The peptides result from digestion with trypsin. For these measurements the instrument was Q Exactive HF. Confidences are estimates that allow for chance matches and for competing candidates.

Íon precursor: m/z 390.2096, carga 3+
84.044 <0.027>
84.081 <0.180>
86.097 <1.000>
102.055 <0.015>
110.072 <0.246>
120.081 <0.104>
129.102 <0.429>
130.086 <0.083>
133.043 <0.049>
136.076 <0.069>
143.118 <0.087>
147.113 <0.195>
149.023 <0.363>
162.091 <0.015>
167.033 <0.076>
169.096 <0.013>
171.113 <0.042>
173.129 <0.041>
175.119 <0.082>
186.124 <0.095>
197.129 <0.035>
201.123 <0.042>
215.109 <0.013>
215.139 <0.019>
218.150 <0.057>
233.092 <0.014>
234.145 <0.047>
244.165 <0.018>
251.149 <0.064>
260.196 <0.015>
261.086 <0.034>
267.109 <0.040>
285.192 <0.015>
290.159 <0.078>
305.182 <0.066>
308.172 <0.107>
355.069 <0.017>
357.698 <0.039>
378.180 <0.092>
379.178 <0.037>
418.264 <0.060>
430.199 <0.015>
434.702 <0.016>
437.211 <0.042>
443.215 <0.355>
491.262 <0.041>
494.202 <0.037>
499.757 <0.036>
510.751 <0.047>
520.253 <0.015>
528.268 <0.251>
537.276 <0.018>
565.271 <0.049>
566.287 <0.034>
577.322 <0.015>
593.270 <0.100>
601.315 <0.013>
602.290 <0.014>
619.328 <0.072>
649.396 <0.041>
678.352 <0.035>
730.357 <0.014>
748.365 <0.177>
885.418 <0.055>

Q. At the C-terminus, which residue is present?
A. Lysine, i.e. K.

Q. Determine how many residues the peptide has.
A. 10 residues.

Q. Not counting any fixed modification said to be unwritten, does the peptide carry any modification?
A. Yes, list carbamidomethylation on C8.

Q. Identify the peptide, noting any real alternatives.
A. IGLHEQIC[+57.0215]AK
How sure: confident
Runners-up: none close

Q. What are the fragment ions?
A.
84.044: imm E-H2O
84.081: imm K-NH3
86.097: imm L/I
102.055: imm E
110.072: imm H
129.102: y1-H2O
130.086: y1-NH3
133.043: imm C(cam)
143.118: a2
147.113: y1
171.113: b2
201.123: y2-NH3
218.150: y2
251.149: int. LH
267.109: int. HE
308.172: int. GLH
378.180: y3
434.702: y7-NH3^2+
437.211: int. GLHE
443.215: y7^2+
491.262: y4
499.757: y8^2+
528.268: y9^2+
602.290: y5-NH3
619.328: y5
678.352: b6
730.357: y6-H2O
748.365: y6
885.418: y7